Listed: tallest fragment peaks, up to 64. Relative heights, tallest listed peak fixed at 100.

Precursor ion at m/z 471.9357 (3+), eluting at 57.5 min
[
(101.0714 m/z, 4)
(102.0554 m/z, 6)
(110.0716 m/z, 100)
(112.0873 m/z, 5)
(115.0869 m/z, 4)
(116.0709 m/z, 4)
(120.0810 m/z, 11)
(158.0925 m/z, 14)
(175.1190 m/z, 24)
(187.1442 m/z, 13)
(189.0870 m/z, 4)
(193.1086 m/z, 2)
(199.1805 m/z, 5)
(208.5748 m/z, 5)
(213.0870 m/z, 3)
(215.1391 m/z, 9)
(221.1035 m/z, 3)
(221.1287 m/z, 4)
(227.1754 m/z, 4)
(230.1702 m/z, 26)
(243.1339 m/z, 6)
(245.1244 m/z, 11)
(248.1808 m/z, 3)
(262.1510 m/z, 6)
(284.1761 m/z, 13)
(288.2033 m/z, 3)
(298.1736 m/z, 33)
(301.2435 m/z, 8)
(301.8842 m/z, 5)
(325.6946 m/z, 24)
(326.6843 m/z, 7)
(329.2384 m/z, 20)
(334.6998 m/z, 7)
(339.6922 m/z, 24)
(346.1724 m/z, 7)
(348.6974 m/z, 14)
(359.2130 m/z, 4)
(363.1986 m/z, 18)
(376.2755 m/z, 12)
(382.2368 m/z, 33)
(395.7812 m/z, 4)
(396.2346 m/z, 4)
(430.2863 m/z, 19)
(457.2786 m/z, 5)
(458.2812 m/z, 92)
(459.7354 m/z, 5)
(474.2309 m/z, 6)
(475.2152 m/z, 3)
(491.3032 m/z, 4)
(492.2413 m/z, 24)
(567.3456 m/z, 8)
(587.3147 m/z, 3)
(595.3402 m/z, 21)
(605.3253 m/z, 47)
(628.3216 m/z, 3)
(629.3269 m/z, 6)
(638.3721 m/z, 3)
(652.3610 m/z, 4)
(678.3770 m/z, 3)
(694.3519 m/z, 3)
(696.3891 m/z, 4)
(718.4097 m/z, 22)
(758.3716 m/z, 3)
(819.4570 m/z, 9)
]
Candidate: [+229.1629]-VEHTLLETSR (prob. 99%)
PTMs: a TMT 6/10/11-plex tag on the N-terminus | Elemental formula: C58[13C]4H105N16[15N]O20 | Precursor mass error: +1.9 ppm | Share of listed intensity explained: 77% | Bonds covered: 9 of 9 | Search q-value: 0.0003 | Observed mass: 1412.785 Da
Peak assignments: imm E (102.06) | imm H (110.07) | imm R-NH3 (112.09) | y1-NH3 (158.09) | y1 (175.12) | TL-CO internal (187.14) | TS internal (189.09) | LL-CO internal (199.18) | TL internal (215.14) | LL internal (227.18) | whole tag (230.17) | LE internal (243.13) | y2-NH3 (245.12) | y2 (262.15) | b3²⁺ (298.17) | a1 (301.24) | b1 (329.24) | b4-H2O²⁺ (339.69) | y3-NH3 (346.17) | b4²⁺ (348.70) | y3 (363.20) | b5-H2O²⁺ (396.23) | a2 (430.29) | b2 (458.28) | y4-H2O (474.23) | y4-NH3 (475.22) | y4 (492.24) | a3 (567.35) | y5-H2O (587.31) | b3 (595.34) | y5 (605.33) | b4-H2O (678.38) | b4 (696.39) | y6 (718.41) | y7 (819.46)

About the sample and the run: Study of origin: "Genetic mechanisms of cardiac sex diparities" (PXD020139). Sample: Mus musculus. Recorded for this sample: material: heart; mixed conditions: sexes and strains or genotypes in one TMT set; fraction: 3. Protease used: trypsin. Spectra from Q Exactive HF, fragmentation method HCD.